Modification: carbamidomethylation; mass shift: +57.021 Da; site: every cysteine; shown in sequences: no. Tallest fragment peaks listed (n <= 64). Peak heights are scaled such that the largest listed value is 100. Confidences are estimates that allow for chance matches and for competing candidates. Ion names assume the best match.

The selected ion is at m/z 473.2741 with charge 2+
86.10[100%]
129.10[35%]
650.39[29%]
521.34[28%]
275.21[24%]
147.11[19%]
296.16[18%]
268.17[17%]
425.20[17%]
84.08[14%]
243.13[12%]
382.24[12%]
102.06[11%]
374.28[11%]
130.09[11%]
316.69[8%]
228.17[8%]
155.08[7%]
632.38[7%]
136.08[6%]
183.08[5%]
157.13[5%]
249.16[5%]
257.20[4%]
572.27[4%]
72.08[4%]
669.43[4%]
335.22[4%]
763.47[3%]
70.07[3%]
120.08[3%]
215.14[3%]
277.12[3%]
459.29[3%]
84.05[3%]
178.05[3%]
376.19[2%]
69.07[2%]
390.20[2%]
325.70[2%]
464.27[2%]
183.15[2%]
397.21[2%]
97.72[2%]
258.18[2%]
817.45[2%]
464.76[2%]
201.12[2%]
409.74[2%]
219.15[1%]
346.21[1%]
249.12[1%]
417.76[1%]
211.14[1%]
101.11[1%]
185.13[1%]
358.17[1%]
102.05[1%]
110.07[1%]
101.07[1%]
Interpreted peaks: immonium V = 72.08, a1 = 84.05, immonium K-NH3 = 84.08, immonium L/I = 86.10, immonium Q = 101.07, immonium K = 101.11, immonium E = 102.06, immonium F = 120.08, y1-H2O = 129.10, y1-NH3 = 130.09, y1 = 147.11, a2 = 155.08, int. AI-CO = 157.13, b2 = 183.08, int. AI = 185.13, int. IE-CO = 215.14, int. VK = 228.17, int. IE = 243.13, int. EF-CO = 249.12, y2-H2O = 257.20, y2-NH3 = 258.18, a3 = 268.17, y2 = 275.21, int. EF = 277.12, b3 = 296.16, y5-H2O^2 = 316.69, y5^2 = 325.70, int. EFV-H2O = 358.17, y3 = 374.28, int. EFV = 376.19, y6^2 = 382.24, int. IEF = 390.20, a4 = 397.21, y7^2 = 417.76, b4 = 425.20, precursor-H2O^2 = 464.27, precursor-NH3^2 = 464.76, y4 = 521.34, b5 = 572.27, y5-H2O = 632.38, y5 = 650.39, y6 = 763.47
Proposed sequence: (-17.03)-QAIEFVKK (prob. 0.99)
Mods: cyclisation to pyroglutamate on the N-terminus; Formula: C45H72N10O12; Monoisotopic mass: 944.5331 Da; Precursor mass error: +0.6 ppm; Cleavages seen: 7 of 7; Neutral mass: 944.534 Da; Residues whose order the peaks leave open: none

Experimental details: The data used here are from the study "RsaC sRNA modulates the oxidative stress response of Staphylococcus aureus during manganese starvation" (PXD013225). Sample from Staphylococcus aureus. Recorded for this sample: material: cytoplasmic proteins; method: label-free nanoLC-MS/MS. Peptides were produced with trypsin as the protease.